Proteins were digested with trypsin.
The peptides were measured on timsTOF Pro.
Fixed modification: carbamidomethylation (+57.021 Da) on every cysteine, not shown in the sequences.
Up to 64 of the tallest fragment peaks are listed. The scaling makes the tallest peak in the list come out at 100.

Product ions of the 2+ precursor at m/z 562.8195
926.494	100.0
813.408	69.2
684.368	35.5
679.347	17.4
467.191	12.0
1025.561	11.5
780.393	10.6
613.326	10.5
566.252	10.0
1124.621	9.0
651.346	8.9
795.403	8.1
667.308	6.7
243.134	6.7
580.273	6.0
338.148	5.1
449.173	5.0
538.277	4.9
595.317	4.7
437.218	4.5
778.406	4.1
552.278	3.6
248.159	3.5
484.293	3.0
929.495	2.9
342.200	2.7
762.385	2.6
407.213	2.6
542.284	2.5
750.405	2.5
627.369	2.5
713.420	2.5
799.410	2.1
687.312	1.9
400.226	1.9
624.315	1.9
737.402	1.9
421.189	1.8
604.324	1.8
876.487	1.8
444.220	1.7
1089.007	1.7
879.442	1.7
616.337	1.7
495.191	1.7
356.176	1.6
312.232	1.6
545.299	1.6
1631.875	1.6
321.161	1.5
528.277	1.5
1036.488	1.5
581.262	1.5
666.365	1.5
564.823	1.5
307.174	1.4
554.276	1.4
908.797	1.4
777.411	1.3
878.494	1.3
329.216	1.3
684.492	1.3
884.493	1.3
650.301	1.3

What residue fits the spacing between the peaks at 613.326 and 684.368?
Observed difference: 71.042. Matching residue: alanine (A). Residue mass: 71.037.

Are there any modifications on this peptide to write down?
No reportable modification.

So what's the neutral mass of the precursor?
With 1.00728 as the proton mass, (m/z − 1.00728) × 2 = 1123.624 Da.

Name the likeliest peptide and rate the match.
1) VVIEAEHVTK (confidence 0.99)

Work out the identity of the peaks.
243.134 int IE | 248.159 y2 | 307.174 y5++ | 312.232 b3 | 329.216 y3-H2O | 338.148 int AEH | 342.200 int VIE | 407.213 y7++ | 467.191 int EAEH | 484.293 y4 | 595.317 y5-H2O | 613.326 y5 | 666.365 y6-H2O | 684.368 y6 | 778.406 b7 | 795.403 y7-H2O | 813.408 y7 | 926.494 y8 | 1025.561 y9